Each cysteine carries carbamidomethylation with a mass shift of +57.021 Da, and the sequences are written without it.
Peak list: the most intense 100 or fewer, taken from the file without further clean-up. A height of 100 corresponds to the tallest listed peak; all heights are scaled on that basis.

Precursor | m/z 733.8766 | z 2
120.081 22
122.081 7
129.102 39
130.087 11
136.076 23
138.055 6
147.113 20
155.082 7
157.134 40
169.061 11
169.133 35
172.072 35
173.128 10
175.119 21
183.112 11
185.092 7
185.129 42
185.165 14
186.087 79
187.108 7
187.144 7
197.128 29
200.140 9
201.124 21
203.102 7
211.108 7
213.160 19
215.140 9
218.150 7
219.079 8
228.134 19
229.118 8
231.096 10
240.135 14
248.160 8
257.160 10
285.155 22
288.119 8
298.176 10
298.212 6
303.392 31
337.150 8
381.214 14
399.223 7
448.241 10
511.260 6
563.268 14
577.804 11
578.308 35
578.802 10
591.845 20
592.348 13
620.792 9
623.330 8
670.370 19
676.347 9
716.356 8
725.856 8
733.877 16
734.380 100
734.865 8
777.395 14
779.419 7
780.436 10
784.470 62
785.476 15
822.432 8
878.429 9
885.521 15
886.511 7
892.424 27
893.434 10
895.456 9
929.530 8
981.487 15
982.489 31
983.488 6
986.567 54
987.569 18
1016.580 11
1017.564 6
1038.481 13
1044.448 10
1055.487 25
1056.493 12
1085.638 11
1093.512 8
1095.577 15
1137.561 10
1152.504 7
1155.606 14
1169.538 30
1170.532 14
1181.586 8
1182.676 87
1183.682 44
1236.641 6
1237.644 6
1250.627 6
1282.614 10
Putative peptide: ALLNYDTLDAETK
Posterior probability: 0.99
Modifications: none
Chemical formula: C64H103N15O24
Calculated mass: 1465.7300 Da
Mass error: +5.9 ppm
Cleavages seen: 10 of 12
Observed mass: 1465.739 Da
Order taken from the database: A1-L2, A10-E11
Marked peaks:
m/z 185.129: b2
m/z 157.134: a2
m/z 129.102: y1-H2O
m/z 1169.538: y10
m/z 892.424: y8
m/z 1055.487: y9
m/z 136.076: imm Y
m/z 147.113: y1
m/z 777.395: y7
m/z 1170.532: y10 iso1
m/z 563.268: y5
m/z 1056.493: y9 iso1
m/z 130.087: y1-NH3
m/z 893.434: y8 iso1
m/z 1282.614: y11
m/z 448.241: y4
m/z 676.347: y6
m/z 248.160: y2
m/z 1152.504: y10-NH3
m/z 298.212: b3

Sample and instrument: Enzyme used for proteolysis: trypsin. Precursors were fragmented using HCD.